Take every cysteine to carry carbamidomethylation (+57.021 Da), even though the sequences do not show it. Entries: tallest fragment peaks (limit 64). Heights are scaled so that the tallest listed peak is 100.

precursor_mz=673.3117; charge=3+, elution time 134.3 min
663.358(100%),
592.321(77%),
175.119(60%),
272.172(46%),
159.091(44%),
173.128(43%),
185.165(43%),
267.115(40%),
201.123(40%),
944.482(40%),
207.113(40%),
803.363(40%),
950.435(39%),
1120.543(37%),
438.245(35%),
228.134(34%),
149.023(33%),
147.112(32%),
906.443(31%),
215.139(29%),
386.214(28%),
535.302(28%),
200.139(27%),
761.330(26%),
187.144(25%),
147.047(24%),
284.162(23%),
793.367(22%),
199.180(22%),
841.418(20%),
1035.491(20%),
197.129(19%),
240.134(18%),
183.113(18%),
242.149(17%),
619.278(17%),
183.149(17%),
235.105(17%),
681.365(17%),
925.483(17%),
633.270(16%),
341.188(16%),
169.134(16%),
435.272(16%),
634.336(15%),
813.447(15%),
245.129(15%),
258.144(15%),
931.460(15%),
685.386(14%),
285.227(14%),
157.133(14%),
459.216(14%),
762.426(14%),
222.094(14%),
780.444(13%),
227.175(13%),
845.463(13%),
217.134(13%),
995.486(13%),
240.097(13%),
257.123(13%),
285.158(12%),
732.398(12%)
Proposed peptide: SFQQQFTQYVAGPPS[+79.9663]PR
Confidence: very high, 98%
Molecular formula: C88H129N24O29P
Monoisotopic mass: 2016.9095 Da
Error: +1.9 ppm
Matched intensity: 33%
Bonds covered: 6 of 16
Fragment matches:
175.119 → y1+
207.113 → a2+
228.134 → internal VAG
235.105 → b2+
272.172 → y2+
341.188 → y3-H3PO4+
438.245 → y4-H3PO4+
535.302 → y5-H3PO4+
592.321 → y6-H3PO4+
619.278 → b5+
633.270 → y5+
663.358 → y7-H3PO4+
761.330 → y7+
762.426 → y8-H3PO4+
925.483 → y9-H3PO4+

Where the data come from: The biological source of the sample is Schistosoma mansoni. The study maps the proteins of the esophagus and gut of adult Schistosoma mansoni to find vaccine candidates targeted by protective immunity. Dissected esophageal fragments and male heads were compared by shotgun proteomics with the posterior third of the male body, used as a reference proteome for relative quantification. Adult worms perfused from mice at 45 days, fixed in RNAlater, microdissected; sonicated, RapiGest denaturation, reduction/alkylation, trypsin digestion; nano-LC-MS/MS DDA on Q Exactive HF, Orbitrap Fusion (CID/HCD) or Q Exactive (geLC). Experimental condition: material: male posterior third (back end); time: adult, 45 days after mouse infection; sex: male. For digestion, trypsin was used.